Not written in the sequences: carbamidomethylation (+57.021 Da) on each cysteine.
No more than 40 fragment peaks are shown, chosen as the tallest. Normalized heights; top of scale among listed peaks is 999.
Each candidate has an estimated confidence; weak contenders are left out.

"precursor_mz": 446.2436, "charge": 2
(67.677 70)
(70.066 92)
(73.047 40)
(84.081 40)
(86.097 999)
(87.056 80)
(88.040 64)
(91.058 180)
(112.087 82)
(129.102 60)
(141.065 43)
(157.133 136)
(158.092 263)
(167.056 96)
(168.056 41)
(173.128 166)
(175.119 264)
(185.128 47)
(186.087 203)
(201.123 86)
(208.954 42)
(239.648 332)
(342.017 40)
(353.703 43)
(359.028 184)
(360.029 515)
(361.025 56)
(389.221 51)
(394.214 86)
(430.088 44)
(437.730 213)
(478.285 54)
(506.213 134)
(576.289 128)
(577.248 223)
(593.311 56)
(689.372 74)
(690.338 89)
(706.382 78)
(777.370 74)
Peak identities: y1 +R (175.119), y3 +FR (478.285), y4 +D (593.311), y5++ +I (353.703), y6++ +A (389.221), b2 +NA (186.087), y4-NH3 (576.289), y5-NH3 (689.372), a1 (87.056), a2 (158.092), precursor-NH3++ (437.730), internal AI-CO (157.133), internal AI (185.128), Imm-L/I (86.097), Imm-D (88.040), Imm-R-NH3 (112.087)
Possible identities:
1) NAIDFRR (0.98)
Molecular formula: C38H62N14O11 | Calculated monoisotopic mass: 890.4722 Da | Explained intensity: 49% | Measured neutral mass: 890.473 Da | Residues the ladder does not order: F5-R6
Another precursor seems to contribute: LSIAGNCR [z=2] - b2 (201.123), y4 (506.213), y5 (577.248), y6 (690.338), y7 (777.370)

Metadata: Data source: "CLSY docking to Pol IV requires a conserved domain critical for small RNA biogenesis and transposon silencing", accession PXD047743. The origin of the sample is Arabidopsis thaliana. Sample details: material: flowers, immunoprecipitated. Protease: trypsin. Mass spectrometer used: Q Exactive.